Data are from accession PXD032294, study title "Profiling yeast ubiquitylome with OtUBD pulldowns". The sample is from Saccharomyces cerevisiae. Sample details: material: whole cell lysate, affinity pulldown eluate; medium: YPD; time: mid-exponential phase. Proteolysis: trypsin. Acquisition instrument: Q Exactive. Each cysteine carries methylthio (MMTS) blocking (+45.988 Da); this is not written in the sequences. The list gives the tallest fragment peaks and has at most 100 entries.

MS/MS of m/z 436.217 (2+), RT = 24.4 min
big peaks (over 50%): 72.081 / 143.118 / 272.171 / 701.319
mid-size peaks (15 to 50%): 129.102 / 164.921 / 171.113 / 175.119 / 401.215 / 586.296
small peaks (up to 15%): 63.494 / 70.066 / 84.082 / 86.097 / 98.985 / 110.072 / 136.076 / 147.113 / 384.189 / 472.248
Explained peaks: {"y1 +R": 175.119, "y3 +PE": 401.215, "y4 +A": 472.248, "y5 +N": 586.296, "y6 +D": 701.319, "b2 +AV": 171.113, "y3-NH3": 384.189, "a2": 143.118, "immonium P": 70.066, "immonium V": 72.081}
Proposed peptide: AVDNAPER - very high, 99%
Mods: none; Formula: C35H58N12O14; Explained intensity: 67%; Bonds covered: 5 of 7; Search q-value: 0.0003; Protein: ATP-dependent DNA helicase RRM3 (RRM3, P38766); Order taken from the database: A1-V2, P6-E7